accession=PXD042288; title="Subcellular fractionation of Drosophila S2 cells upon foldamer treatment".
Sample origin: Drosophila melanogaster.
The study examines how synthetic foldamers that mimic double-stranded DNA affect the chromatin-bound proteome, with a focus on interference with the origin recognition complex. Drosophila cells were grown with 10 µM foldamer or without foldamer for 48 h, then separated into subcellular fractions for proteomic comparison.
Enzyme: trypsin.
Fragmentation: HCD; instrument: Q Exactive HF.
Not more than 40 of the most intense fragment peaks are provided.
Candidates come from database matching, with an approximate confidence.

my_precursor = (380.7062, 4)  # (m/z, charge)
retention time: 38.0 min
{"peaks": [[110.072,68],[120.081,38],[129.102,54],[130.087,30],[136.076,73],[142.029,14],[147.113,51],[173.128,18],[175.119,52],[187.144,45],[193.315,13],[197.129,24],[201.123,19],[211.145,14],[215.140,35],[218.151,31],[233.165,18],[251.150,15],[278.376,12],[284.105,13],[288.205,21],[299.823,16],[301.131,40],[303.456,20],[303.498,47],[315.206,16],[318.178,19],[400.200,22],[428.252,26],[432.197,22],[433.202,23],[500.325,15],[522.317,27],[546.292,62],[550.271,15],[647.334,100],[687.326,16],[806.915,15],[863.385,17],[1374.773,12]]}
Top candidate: YHVYYHLVQVAK
Confidence: highly likely, 90%
Mods: none; Chemical formula: C74H106N18O17; Calculated mass: 1518.7983 Da; Error: -1.7 ppm; Explained intensity: 38%; Backbone bonds with an ion: 5 of 11; Protein: Eukaryotic translation initiation factor 3 subunit M (eIF3m, Q7JVI3); Protein positions: 123-134; Precursor neutral mass: 1518.796 Da; Stretches of unproven order: Y1-H2, Y4-H6, L7-V10
Ion assignments: {"imm. H": 110.072, "y(1)-18": 129.102, "y(1)-17": 130.087, "imm. Y": 136.076, "y(1)": 147.113, "y(2)-17": 201.123, "y(2)": 218.151, "b(2)": 301.131, "b(3)": 400.200, "y(4)-17": 428.252, "b(6)^2": 432.197, "b(6)": 863.385}